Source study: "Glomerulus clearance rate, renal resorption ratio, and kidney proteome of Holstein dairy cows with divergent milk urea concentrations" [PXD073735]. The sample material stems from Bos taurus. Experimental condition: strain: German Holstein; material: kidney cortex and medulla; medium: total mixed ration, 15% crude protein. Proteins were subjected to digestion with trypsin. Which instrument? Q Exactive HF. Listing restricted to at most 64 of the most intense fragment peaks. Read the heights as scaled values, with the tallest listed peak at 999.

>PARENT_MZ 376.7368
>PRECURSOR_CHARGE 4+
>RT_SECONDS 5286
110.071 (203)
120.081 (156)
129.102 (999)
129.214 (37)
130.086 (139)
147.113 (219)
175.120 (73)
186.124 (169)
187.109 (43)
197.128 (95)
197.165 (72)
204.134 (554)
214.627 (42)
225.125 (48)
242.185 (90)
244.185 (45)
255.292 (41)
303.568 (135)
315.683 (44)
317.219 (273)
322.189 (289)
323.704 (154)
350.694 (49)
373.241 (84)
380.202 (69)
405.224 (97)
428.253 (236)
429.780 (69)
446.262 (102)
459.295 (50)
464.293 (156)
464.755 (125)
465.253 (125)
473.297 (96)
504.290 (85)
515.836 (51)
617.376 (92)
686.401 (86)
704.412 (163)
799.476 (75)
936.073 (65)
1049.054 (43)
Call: KIPGIHVLSLEIGK (prob. 99%)
PTMs: none
Elemental formula: C70H122N18O18
Intensity explained: 67%
Protein's organism: Bos taurus
Observed mass: 1502.918 Da
Residues the ladder does not order: K1-I2, P3-H6
Peak assignments: {"Imm-H": 110.071, "y(1)-18": 129.102, "y(1)-17": 130.086, "y(1)": 147.113, "y(2)-18": 186.124, "y(2)-17": 187.109, "y(2)": 204.134, "y(4)-18^2": 214.627, "b(2)": 242.185, "y(3)": 317.219, "b(6)^2": 323.704, "b(7)^2": 373.241, "int PGIH": 405.224, "y(4)-18": 428.253, "b(8)^2": 429.780, "y(4)": 446.262, "b(9)-18^2": 464.293, "b(9)^2": 473.297, "int PGIHV": 504.290, "int PGIHVL": 617.376}